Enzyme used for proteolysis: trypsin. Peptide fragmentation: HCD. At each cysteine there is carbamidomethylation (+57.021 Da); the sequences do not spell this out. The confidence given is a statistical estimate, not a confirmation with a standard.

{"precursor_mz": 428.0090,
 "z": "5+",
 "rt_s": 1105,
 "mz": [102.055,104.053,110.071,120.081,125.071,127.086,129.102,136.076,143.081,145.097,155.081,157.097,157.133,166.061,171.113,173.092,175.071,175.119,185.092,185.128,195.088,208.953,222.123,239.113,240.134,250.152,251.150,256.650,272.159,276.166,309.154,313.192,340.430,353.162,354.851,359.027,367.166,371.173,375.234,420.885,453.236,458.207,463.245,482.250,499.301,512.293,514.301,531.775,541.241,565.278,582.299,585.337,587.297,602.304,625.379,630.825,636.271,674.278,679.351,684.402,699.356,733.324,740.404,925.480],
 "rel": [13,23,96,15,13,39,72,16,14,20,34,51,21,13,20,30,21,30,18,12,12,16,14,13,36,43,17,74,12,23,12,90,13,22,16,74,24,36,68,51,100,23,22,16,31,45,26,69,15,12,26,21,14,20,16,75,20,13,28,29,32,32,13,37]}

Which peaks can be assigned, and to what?
- 175.119: y1+ +R
- 276.166: y2+ +T
- 375.234: y3+ +V
- 512.293: y4+ +H
- 256.650: y4++
- 625.379: y5+ +I
- 313.192: y5++
- 740.404: y6+ +D
- 925.480: y8+ +GQ
- 463.245: y8++
- 531.775: y9++ +H
- 354.851: y9+++
- 582.299: y10++ +T
- 630.825: y11++ +P
- 420.885: y11+++
- 679.351: y12++ +P
- 453.236: y12+++
- 482.250: y13+++ +S
- 240.134: b2-H2O+
- 371.173: b3-H2O+
- 458.207: b4-H2O+
- 674.278: b6-H2O+
- 102.055: a1+
- 157.097: int(SP-CO)
- 185.092: int(SP)
- 195.088: int(HG)
- 239.113: int(TH)
- 251.150: int(IH)
- 636.271: int(PTHGQD)
- 104.053: immonium M
- 110.071: immonium H

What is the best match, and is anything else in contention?
1) EKMSTDSPPTHGQDIHVTR (0.99)